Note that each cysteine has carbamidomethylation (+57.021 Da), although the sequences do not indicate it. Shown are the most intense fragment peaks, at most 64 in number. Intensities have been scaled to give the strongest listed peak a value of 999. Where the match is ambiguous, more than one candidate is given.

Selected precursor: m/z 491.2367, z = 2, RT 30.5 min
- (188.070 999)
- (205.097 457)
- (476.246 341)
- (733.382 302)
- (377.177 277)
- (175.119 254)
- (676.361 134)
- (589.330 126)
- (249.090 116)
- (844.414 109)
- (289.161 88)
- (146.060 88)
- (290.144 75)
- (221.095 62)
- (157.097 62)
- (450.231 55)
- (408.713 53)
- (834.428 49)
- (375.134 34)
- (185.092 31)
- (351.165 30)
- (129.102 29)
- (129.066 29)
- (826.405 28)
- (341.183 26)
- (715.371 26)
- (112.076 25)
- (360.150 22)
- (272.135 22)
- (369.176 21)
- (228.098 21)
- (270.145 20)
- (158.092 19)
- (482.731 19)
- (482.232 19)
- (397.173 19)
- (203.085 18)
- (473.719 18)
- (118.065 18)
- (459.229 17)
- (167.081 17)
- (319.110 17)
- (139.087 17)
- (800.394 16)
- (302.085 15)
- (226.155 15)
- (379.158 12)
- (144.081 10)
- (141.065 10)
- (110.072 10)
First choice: M[Oxidation]TGSLVSDR (prob. 99%)
Modified residues: oxidation on M1; Precursor mass error: -0.9 ppm; Share of listed intensity explained: 46%; Cleavages seen: 8 of 8; Protein: Histone acetyltransferase KAT5 (KAT5, Q92993); Location: 212-220; Residues the ladder does not order: none
Assigned peaks:
- y1-NH3+, 158.092
- y1+, 175.119
- b2-CH4SO+, 185.092
- a2+, 221.095
- b2+, 249.090
- y2-H2O+, 272.135
- y2+, 290.144
- y3-NH3+, 360.150
- b4-H2O+, 375.134
- y3+, 377.177
- y8-H2O++, 408.713
- y4+, 476.246
- p-H2O++, 482.232
- p-H2O++ isotope, 482.731
- y5+, 589.330
- y6+, 676.361
- y7-H2O+, 715.371
- y7+, 733.382
- y8+, 834.428

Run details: The sample was sourced from Homo sapiens. Digested with trypsin. Dissociation method: HCD.